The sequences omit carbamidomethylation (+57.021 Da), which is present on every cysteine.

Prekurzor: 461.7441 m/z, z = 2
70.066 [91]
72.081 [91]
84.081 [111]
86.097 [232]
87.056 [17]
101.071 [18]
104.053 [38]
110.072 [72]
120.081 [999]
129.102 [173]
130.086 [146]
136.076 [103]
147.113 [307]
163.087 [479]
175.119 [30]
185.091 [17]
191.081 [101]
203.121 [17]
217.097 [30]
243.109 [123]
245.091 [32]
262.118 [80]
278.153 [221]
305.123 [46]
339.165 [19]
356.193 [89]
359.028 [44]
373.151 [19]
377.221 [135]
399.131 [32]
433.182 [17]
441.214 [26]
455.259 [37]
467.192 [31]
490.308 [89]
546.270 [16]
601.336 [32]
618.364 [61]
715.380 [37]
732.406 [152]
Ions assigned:
- y1 +K, 147.113
- y2 +M, 278.153
- y3 +V, 377.221
- y4 +I, 490.308
- y5 +Q, 618.364
- y6 +N, 732.406
- b1 +(carb)-F, 191.081
- b2 +N, 305.123
- b3 +Q, 433.182
- b4 +I, 546.270
- y1-H2O, 129.102
- y1-NH3, 130.086
- y5-NH3, 601.336
- y6-NH3, 715.380
- a1, 163.087
- internal NQ, 243.109
- internal NQI, 356.193
- internal NQIV, 455.259
- imm(V), 72.081
- imm(K-NH3), 84.081
- imm(L/I), 86.097
- imm(N), 87.056
- imm(Q), 101.071
- imm(M), 104.053
- imm(F), 120.081
Best candidate: (carb)-FNQIVMK (85%)
PTMs: carbamylation on the N-terminus
Elemental formula: C41H67N11O11S
Intensity explained: 85%
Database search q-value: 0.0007
Taxon: Nematostella vectensis

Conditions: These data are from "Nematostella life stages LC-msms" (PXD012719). This one is from Nematostella vectensis. Digestion protease: trypsin. Data acquired on Q Exactive. Processing: isotope clusters collapsed and converted to charge 1; other peaks left as measured.